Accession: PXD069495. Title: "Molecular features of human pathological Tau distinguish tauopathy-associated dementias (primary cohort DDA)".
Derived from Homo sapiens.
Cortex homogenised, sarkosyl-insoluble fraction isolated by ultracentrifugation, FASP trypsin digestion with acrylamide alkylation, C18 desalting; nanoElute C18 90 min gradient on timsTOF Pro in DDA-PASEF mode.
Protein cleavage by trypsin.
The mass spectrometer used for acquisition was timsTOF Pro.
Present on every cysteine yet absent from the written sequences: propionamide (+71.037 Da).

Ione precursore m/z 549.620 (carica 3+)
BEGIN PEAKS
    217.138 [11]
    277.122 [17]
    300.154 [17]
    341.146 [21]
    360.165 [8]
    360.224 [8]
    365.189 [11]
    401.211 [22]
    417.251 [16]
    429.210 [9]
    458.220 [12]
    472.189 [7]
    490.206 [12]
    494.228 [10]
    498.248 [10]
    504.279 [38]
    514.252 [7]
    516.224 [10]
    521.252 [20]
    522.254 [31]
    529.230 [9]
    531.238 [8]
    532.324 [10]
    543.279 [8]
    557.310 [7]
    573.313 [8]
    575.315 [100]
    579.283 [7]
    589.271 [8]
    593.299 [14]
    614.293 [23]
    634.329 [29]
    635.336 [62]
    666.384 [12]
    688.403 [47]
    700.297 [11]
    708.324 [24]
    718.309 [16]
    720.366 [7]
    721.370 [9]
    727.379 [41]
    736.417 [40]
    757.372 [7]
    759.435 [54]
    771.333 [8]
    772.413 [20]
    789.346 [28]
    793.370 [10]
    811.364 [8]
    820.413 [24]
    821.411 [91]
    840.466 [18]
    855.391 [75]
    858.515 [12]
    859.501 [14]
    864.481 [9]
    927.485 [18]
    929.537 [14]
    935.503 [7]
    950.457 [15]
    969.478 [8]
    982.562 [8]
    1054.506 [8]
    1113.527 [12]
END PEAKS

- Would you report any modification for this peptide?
  Nope.

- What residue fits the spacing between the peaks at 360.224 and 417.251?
  Spacing 57.027 -> glycine (G), residue mass 57.021.

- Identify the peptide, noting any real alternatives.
  AEVMADTAVALASGNVK (confidence 99%)

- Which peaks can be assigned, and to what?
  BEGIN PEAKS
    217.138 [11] ?
    277.122 [17] ?
    300.154 [17] b3
    341.146 [21] ?
    360.165 [8] ?
    360.224 [8] y3
    365.189 [11] ?
    401.211 [22] ?
    417.251 [16] y4
    429.210 [9] ?
    458.220 [12] ?
    472.189 [7] ?
    490.206 [12] ?
    494.228 [10] ?
    498.248 [10] ?
    504.279 [38] y5
    514.252 [7] ?
    516.224 [10] ?
    521.252 [20] ?
    522.254 [31] ?
    529.230 [9] ?
    531.238 [8] ?
    532.324 [10] ?
    543.279 [8] ?
    557.310 [7] y6-H2O
    573.313 [8] y12++
    575.315 [100] y6
    579.283 [7] ?
    589.271 [8] ?
    593.299 [14] ?
    614.293 [23] ?
    634.329 [29] ?
    635.336 [62] ?
    666.384 [12] ?
    688.403 [47] y7
    700.297 [11] b7-H2O
    708.324 [24] ?
    718.309 [16] b7
    720.366 [7] ?
    721.370 [9] ?
    727.379 [41] ?
    736.417 [40] ?
    757.372 [7] ?
    759.435 [54] y8
    771.333 [8] b8-H2O
    772.413 [20] ?
    789.346 [28] b8
    793.370 [10] ?
    811.364 [8] ?
    820.413 [24] ?
    821.411 [91] ?
    840.466 [18] ?
    855.391 [75] ?
    858.515 [12] y9
    859.501 [14] ?
    864.481 [9] ?
    927.485 [18] ?
    929.537 [14] y10
    935.503 [7] ?
    950.457 [15] ?
    969.478 [8] ?
    982.562 [8] ?
    1054.506 [8] ?
    1113.527 [12] ?
END PEAKS

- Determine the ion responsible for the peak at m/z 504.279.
  The identity of the m/z 504.279 peak is y5: the last 5 residues (SGNVK), charge 1+.